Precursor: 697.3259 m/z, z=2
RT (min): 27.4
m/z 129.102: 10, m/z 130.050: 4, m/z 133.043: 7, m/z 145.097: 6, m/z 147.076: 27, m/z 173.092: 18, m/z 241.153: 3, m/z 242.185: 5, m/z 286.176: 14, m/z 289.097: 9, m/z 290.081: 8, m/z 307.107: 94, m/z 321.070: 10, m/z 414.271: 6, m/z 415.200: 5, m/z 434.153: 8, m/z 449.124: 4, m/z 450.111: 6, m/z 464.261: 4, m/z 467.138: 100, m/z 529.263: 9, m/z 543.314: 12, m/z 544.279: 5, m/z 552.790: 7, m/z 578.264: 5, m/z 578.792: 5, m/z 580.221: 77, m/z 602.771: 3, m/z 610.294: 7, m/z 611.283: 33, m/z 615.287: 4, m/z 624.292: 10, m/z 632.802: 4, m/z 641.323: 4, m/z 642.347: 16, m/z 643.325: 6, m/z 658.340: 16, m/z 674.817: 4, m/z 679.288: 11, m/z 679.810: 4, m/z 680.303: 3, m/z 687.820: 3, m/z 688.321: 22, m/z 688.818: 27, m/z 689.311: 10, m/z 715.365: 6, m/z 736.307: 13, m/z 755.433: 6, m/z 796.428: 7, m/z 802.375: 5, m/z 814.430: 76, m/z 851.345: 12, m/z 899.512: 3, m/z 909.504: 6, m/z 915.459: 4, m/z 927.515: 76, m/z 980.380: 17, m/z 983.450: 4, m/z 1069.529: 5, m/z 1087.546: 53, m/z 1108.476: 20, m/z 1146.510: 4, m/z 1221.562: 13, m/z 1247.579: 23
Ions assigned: 147.076 (y1 +Q), 307.107 (y2 +C(+57.02)), 467.138 (y3 +C(+57.02)), 580.221 (y4 +L), 679.288 (y5 +V), 736.307 (y6 +G), 851.345 (y7 +D), 980.380 (y8 +E), 1108.476 (y9 +K), 1221.562 (y10 +L), 611.283 (y10++), 173.092 (b2 +TA), 286.176 (b3 +L), 414.271 (b4 +K), 543.314 (b5 +E), 658.340 (b6 +D), 715.365 (b7 +G), 814.430 (b8 +V), 927.515 (b9 +L), 464.261 (b9++), 1087.546 (b10 +C(+57.02)), 544.279 (b10++), 1247.579 (b11 +C(+57.02)), 624.292 (b11++), 130.050 (y1-NH3), 289.097 (y2-H2O), 290.081 (y2-NH3), 449.124 (y3-H2O), 450.111 (y3-NH3), 602.771 (y10-NH3++), 796.428 (b8-H2O), 909.504 (b9-H2O), 1069.529 (b10-H2O), 615.287 (b11-H2O++), 145.097 (a2), 688.321 (parent-H2O++), 688.818 (parent-NH3++), 242.185 (int. LK), 321.070 (int. C(+57.02)C(+57.02)), 434.153 (int. LC(+57.02)C(+57.02)), 133.043 (imm. C(cam))
Matches:
* TALKEDGVLC(+57.02)C(+57.02)Q 99%
Elemental formula: C56H96N16O21S2; Monoisotopic mass: 1392.6377 Da; Precursor mass error: -0.4 ppm; Intensity explained: 87%

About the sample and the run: Ion dissociation was performed by HCD. Sample: chemically synthesised peptides.